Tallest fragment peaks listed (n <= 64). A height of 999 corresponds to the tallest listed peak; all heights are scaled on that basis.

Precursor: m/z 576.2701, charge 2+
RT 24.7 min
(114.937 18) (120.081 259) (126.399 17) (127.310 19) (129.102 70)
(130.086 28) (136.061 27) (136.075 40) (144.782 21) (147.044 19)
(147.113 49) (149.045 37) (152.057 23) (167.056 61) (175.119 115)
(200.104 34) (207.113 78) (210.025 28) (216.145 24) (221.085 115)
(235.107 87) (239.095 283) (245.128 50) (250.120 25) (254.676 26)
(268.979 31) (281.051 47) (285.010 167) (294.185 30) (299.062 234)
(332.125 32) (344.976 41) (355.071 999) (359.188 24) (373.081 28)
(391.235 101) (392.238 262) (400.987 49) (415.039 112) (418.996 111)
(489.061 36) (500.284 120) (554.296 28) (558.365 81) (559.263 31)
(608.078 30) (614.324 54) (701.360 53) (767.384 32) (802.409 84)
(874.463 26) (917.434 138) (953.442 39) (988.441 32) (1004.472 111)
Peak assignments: 175.119 = y1; 500.284 = y4; 614.324 = y5; 701.360 = y6; 802.409 = y7; 917.434 = y8; 1004.472 = y9; 235.107 = b2; 332.125 = b3-H2O; 207.113 = a2; 120.081 = imm F
Call: FSDTSNPIDR 99%
Monoisotopic mass: 1150.5255 Da | Error: +0.2 ppm | Explained intensity: 24% | Cleavages seen: 7 of 9

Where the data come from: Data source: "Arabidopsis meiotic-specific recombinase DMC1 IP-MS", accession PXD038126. Biological source: Arabidopsis thaliana. Sample details: treatment: anti-FLAG immunoprecipitation. Proteins were subjected to digestion with trypsin. The measurements used Orbitrap Fusion Lumos as the mass spectrometer and HCD for fragmentation.